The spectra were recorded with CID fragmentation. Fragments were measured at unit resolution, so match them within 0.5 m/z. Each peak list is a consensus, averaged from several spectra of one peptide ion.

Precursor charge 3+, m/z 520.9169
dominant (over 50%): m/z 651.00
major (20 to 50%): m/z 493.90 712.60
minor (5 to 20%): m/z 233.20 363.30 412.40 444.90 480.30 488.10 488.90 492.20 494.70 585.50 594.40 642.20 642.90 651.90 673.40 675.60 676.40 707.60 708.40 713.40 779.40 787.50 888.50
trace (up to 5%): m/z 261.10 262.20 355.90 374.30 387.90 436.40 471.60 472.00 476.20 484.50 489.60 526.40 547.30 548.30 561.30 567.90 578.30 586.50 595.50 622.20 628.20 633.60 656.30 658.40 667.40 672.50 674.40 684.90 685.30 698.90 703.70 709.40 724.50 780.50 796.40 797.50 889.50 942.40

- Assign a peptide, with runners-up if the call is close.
  M[Oxidation]IIRDENYFTDK, probability 99%

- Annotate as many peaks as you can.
  233.20 -> a2 | 261.10 -> b2 | 262.20 -> y2 | 363.30 -> y3 | 374.30 -> b3 | 594.40 -> y9²⁺ | 651.00 -> y10²⁺ | 673.40 -> y5 | 674.40 -> y5 iso1 | 707.60 -> y11²⁺ | 787.50 -> y6 | 888.50 -> b7 | 889.50 -> b7 iso1

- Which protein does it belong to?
  Tellurite methyltransferase (tehB, P25397), residues 1 to 12.

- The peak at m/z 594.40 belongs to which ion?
  m/z 594.40: y9²⁺, the last 9 residues (RDENYFTDK), charge 2+.

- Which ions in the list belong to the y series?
  y2, y3, y5, y6, y9, y10 and y11.

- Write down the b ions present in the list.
  b2, b3 and b7.